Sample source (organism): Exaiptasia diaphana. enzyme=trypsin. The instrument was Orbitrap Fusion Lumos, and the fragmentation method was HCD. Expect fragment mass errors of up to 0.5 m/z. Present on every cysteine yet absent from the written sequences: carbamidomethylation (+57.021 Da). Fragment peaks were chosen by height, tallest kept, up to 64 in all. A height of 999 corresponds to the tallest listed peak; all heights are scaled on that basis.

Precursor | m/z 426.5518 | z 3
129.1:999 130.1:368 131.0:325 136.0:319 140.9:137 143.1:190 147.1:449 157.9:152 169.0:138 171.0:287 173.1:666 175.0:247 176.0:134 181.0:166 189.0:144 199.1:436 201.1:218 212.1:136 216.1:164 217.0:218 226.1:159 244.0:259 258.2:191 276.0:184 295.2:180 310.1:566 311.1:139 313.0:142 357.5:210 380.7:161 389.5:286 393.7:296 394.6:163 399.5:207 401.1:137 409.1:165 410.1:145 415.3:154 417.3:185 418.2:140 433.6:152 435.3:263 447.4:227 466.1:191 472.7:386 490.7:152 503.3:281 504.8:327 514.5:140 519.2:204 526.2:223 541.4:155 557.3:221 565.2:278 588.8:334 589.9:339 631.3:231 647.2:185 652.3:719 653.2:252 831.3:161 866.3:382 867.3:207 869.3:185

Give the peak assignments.
- 129.1: y1-H2O
- 310.1: y2
- 147.1: y1
- 866.3: y7
- 589.9: y10^2
- 136.0: Imm-Y
- 526.2: y4
- 867.3: y7 M+1
- 541.4: y9^2
- 490.7: y8^2
- 433.6: y7^2

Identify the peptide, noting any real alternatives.
VPTNPDKTDYK, secure